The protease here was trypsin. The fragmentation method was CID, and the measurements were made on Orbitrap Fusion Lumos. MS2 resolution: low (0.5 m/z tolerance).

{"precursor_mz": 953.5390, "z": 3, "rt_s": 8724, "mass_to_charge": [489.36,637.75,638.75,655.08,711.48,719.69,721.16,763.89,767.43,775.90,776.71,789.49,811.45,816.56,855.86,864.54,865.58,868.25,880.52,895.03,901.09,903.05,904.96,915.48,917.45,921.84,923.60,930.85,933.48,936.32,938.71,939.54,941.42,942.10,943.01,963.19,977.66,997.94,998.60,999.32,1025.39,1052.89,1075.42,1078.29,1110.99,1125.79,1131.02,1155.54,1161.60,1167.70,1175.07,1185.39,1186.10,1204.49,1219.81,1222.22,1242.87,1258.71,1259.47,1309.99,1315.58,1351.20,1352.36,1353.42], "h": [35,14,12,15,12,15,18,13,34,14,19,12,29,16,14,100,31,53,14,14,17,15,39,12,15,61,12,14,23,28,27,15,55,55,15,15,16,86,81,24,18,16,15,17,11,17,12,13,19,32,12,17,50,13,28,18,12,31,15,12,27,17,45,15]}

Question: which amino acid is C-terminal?
Residue: lysine (K).

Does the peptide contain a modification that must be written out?
Yes, the following: a TMT 6/10/11-plex tag on the N-terminus and a TMT 6/10/11-plex tag on K21.

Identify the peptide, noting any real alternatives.
(tmt)-PAQPALSREELEALFLPYDLK(tmt)
P(correct): 0.99
Next best: -

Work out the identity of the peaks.
489.36 y2 | 767.43 y4 | 864.54 y5 | 977.66 y6 | 719.69 y10²⁺ | 904.96 y13²⁺ | 711.48 b11²⁺ | 811.45 b13²⁺ | 868.25 b14²⁺ | 941.42 b15²⁺ | 997.94 b16²⁺ | 1186.10 b19²⁺ | 1219.81 y8-H2O | 789.49 b6-H2O | 1161.60 b9-H2O | 655.08 b10²⁺ or y9²⁺ | 775.90 y11²⁺ or b12²⁺ | 865.58 y5 isotope

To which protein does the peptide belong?
RNA cytidine acetyltransferase (NAT10, Q9H0A0), residues 803 to 823.

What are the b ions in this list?
b11, b13, b14, b15, b16 and b19.

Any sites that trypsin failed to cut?
1, after R8.